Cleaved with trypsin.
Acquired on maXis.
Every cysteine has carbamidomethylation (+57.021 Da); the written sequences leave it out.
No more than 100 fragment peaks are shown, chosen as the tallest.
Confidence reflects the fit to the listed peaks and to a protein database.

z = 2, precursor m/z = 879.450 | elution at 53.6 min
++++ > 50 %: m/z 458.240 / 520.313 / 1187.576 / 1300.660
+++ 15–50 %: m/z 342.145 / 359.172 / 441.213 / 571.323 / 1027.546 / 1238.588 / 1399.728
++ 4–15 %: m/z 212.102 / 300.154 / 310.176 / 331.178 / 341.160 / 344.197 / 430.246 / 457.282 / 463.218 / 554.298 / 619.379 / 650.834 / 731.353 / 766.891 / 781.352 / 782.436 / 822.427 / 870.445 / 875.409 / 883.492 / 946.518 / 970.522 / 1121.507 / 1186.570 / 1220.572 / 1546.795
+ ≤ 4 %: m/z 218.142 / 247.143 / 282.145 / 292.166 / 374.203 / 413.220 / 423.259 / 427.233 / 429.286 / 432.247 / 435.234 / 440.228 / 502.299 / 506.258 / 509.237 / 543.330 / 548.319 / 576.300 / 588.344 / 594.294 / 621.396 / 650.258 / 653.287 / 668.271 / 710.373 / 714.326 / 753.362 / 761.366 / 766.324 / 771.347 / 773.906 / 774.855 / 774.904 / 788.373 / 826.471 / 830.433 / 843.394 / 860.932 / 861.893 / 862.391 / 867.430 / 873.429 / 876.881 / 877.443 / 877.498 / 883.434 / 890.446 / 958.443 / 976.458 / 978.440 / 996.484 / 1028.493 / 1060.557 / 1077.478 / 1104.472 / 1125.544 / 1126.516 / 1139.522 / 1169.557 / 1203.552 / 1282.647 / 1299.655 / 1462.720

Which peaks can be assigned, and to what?
mz,ion
212.102,b(2)
247.143,int FV
292.166,y(2)-H2O
310.176,y(2)
331.178,a(3)
341.160,b(3)-H2O
342.145,b(3)-NH3
344.197,int PFV
359.172,b(3)
423.259,y(3)
430.246,a(4)
440.228,b(4)-H2O
441.213,b(4)-NH3
457.282,int PFVI
458.240,b(4)
502.299,y(4)-H2O
520.313,y(4)
543.330,a(5)
554.298,b(5)-NH3
571.323,b(5)
594.294,y(10)^2
619.379,y(5)
650.834,y(11)^2
714.326,b(6)-NH3
731.353,b(6)
771.347,b(7)-NH3
773.906,y(13)^2
788.373,b(7)
822.427,y(14)^2
870.445,prec-H2O^2
875.409,b(8)
883.492,y(7)
958.443,b(9)-H2O
970.522,y(8)
976.458,b(9)
1027.546,y(9)
1121.507,b(10)-H2O
1139.522,b(10)
1169.557,y(10)-H2O
1187.576,y(10)
1220.572,b(11)-H2O
1238.588,b(11)
1282.647,y(11)-H2O
1300.660,y(11)
1399.728,y(12)
1546.795,y(13)

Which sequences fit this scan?
NPFVICGSTYVPIYK [99%]

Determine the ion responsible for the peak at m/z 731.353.
The ion at m/z 731.353 is b(6), corresponding to the first 6 residues (NPFVIC), charge 1+.

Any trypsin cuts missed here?
Missed sites: 0.

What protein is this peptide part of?
Coatomer subunit alpha-2 (At2g21390, Q9SJT9), residues 1158 to 1172; the same sequence is also encoded elsewhere (other genes: 1).

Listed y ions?
y2, y3, y4, y5, y7, y8, y9, y10, y11, y12, y13 and y14.